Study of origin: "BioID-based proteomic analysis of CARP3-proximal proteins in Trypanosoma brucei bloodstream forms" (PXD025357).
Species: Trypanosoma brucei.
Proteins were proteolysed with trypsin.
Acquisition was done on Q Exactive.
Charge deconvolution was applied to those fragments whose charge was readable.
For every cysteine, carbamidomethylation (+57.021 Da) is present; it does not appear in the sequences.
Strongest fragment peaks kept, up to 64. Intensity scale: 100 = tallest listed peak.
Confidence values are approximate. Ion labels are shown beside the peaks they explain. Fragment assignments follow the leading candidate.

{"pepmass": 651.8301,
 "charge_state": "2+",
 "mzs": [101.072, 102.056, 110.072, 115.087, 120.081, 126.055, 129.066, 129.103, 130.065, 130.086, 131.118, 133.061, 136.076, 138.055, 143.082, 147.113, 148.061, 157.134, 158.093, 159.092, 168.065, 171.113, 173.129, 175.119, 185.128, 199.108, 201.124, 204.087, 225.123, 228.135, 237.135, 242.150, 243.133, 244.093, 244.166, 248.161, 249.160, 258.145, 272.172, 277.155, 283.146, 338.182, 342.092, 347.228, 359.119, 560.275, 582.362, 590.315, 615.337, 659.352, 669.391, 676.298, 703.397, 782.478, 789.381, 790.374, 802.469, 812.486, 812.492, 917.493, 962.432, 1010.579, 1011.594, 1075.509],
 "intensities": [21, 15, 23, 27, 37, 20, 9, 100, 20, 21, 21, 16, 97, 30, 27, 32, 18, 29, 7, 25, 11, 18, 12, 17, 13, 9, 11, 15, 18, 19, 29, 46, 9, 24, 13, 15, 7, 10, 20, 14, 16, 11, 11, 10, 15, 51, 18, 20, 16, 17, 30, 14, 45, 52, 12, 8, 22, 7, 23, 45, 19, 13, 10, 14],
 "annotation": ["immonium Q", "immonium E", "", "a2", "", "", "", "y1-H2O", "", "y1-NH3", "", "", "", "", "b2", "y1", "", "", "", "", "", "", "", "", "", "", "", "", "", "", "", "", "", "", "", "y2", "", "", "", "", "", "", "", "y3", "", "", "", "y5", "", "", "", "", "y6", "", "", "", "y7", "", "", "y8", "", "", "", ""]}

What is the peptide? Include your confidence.
AADQDVLNEVTK, secure, 99%

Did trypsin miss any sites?
Missed cleavages: none.